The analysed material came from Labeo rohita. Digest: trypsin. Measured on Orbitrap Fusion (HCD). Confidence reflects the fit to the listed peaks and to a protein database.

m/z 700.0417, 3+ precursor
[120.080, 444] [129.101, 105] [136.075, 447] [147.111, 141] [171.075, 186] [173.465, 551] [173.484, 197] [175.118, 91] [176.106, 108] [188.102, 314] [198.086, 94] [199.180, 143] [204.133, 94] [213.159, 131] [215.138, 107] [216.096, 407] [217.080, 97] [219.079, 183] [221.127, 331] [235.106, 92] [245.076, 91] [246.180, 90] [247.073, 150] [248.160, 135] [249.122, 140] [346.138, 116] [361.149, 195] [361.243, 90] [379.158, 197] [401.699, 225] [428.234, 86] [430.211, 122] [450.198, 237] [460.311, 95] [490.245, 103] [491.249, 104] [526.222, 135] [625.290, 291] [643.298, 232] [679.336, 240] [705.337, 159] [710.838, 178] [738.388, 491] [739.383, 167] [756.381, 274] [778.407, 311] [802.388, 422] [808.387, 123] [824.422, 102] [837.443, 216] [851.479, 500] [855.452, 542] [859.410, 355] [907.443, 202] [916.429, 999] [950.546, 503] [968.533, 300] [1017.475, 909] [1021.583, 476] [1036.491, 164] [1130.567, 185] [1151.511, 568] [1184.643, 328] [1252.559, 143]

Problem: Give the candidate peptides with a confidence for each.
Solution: EGTQQVLVLITGGPSQDEVK
Estimated confidence: 99%

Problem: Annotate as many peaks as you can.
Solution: 129.101: y(1)-H2O, 147.111: y(1), 213.159: internal VL, 215.138: internal IT, 217.080: internal DE-CO, 245.076: internal DE, 246.180: y(2), 401.699: y(7)²⁺, 430.211: y(8)²⁺, 490.245: y(4), 526.222: b(5)-H2O, 625.290: b(6)-H2O, 643.298: b(6), 705.337: y(6), 756.381: b(7), 802.388: y(7), 837.443: b(8)-H2O, 855.452: b(8), 859.410: y(8), 916.429: y(9), 968.533: b(9), 1017.475: y(10), 1130.567: y(11)
Further peaks fit a co-eluting peptide: NTYAVLYDVITK/2 at m/z 700.38, with 216.096: b(2), 248.160: y(2), 361.243: y(3), 379.158: b(3), 450.198: b(4), 460.311: y(4), 851.479: y(7), 950.546: y(8), 1021.583: y(9), 1184.643: y(10)